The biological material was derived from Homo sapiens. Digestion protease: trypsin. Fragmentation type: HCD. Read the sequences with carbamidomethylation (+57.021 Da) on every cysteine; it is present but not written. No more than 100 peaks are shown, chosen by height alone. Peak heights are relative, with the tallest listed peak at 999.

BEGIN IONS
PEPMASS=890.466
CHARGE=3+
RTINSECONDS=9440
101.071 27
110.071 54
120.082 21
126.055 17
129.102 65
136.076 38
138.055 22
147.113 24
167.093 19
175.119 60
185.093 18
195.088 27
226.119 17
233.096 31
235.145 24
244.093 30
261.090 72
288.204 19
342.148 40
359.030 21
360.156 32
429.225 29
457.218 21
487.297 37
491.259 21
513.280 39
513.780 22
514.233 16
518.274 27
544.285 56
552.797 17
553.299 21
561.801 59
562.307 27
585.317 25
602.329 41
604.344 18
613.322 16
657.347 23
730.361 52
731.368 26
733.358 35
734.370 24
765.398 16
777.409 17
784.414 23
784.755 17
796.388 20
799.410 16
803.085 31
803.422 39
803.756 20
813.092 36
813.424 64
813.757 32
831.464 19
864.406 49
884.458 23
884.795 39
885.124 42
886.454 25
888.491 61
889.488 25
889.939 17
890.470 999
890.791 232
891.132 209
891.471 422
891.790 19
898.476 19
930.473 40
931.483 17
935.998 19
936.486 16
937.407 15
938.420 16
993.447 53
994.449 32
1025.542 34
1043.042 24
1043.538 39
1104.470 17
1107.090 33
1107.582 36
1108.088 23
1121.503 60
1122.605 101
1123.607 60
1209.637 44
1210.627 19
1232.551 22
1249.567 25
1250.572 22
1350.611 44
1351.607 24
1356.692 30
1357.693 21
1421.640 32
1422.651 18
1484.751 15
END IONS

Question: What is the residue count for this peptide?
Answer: Length: 25 residues.

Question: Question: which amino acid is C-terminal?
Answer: R, that is, arginine.

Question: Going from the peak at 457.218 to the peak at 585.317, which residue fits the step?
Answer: Observed 128.099, residue mass 128.095, matched to lysine (K).

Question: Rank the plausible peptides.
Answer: YVGHKDVVTSVQFSPHGNLLASASR
Estimated probability: 0.99
Other candidates: -

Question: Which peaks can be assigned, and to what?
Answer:
  101.071 imm(Q)
  110.071 imm(H)
  120.082 imm(F)
  136.076 imm(Y)
  175.119 y1
  235.145 a2
  429.225 a4
  457.218 b4
  491.259 y5
  513.280 y10++
  513.780 y10++ isotope
  552.797 y11-H2O++
  553.299 y11-NH3++
  561.801 y11++
  562.307 y11++ isotope
  585.317 b5
  604.344 y6
  657.347 b12++
  765.398 b14-H2O++
  799.410 b7
  803.085 y23+++
  803.422 y23+++ isotope
  803.756 y23+++ 2nd isotope
  831.464 y8
  884.458 precursor-H2O+++
  884.795 precursor-H2O+++ isotope
  885.124 precursor-H2O+++ 2nd isotope
  886.454 y17++
  888.491 y9
  889.488 y9 isotope
  890.470 precursor+++
  898.476 b8
  935.998 y18++
  1025.542 y10
  1043.042 y20++
  1043.538 y20++ isotope
  1107.090 y21++
  1122.605 y11
  1123.607 y11 isotope
  1209.637 y12
  1356.692 y13
  1357.693 y13 isotope
  1484.751 y14